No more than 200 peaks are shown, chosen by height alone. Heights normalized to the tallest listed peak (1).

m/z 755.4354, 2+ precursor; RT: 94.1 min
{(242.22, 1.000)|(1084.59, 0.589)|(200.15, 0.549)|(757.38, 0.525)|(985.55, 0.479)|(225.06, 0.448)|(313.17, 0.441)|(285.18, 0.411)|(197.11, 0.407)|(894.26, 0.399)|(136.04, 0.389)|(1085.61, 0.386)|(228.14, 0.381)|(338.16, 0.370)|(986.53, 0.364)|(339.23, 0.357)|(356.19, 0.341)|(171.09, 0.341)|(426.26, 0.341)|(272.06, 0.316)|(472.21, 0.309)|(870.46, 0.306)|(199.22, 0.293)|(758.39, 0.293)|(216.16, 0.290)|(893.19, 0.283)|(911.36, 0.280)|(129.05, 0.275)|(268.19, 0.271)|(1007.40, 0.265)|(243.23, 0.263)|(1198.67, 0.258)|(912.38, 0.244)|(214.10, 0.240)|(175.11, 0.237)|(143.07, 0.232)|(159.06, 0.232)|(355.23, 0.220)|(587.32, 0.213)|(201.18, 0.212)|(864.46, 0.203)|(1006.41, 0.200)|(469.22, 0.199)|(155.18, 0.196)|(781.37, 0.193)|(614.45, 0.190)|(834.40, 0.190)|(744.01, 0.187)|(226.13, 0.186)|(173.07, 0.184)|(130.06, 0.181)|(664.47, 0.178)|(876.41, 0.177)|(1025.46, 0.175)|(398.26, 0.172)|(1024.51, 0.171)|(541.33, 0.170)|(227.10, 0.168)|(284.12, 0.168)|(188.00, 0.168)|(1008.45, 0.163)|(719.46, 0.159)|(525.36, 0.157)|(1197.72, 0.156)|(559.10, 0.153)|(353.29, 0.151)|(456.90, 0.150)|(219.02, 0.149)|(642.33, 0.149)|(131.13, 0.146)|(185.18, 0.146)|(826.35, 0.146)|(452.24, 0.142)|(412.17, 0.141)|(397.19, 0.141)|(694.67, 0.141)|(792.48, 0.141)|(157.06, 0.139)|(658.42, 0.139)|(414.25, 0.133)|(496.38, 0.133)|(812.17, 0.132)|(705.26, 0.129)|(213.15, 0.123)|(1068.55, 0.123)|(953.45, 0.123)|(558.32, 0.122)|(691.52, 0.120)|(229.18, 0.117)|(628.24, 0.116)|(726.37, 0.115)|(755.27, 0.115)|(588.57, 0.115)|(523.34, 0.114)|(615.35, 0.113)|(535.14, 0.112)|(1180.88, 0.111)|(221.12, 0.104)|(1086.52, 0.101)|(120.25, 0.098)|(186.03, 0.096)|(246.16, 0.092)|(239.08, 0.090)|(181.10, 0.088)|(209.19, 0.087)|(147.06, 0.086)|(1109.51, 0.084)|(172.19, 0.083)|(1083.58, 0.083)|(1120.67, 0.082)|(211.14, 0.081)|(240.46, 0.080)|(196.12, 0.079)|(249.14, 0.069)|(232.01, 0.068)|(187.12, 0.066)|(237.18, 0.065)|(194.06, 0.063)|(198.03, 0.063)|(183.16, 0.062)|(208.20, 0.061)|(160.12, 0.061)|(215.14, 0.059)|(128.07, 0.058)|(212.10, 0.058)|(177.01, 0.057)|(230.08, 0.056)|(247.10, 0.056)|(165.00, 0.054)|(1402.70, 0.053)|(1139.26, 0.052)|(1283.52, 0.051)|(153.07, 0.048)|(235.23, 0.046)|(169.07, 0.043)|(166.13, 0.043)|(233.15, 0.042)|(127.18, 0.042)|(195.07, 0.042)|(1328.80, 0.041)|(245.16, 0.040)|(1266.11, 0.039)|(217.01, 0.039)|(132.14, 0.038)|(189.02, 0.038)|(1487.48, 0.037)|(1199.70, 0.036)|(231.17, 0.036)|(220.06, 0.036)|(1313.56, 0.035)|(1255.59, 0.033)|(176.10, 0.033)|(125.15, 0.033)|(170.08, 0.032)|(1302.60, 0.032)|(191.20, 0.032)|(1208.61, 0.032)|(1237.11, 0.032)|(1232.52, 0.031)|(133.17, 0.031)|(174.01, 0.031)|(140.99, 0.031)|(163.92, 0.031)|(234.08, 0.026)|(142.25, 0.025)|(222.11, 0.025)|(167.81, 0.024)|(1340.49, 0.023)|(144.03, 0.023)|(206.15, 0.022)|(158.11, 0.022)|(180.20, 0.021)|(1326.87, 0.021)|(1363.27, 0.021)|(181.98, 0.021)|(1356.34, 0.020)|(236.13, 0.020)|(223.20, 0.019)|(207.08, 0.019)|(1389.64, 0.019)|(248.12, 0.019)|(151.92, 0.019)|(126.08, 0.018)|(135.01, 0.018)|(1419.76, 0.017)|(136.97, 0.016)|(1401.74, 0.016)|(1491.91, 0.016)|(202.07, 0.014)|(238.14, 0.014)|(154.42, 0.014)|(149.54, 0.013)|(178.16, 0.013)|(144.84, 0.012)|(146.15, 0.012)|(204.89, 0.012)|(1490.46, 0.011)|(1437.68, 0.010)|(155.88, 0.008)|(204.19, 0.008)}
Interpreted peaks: 129.05: b2, 157.06: y1-18, 175.11: y1, 200.15: b3, 272.06: y2, 285.18: a4, 313.17: b4, 398.26: a5, 426.26: b5, 472.21: y4, 525.36: b6, 587.32: y5, 691.52: y13^2, 792.48: b9-18, 870.46: y8, 985.55: y9, 986.53: y9 M+1, 1084.59: y10, 1085.61: y10 M+1, 1197.72: y11
ID: AGALLVDIGIDTVPR
Reliability: confident, 99%
Mods: none
Monoisotopic mass: 1508.8562 Da
Intensity explained: 23%
Bond coverage: 10 of 14
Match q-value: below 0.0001
Protein match: Methionine synthase, vitamin-B12 independent (MSMEG_2359, A0QUW4)
Measured neutral mass: 1508.856 Da
Order not shown by the fragments: A1-G2, I8-I10, T12-V13

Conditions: The sample material stems from Mycolicibacterium smegmatis. Sample conditions: material: whole cells; medium: Middlebrook 7H9; time: mid-exponential phase (OD600 0.8); genotype: wild type. Protein cleavage by trypsin. Which instrument? Orbitrap Fusion. Low-resolution MS/MS; allow 0.5 m/z on fragment masses.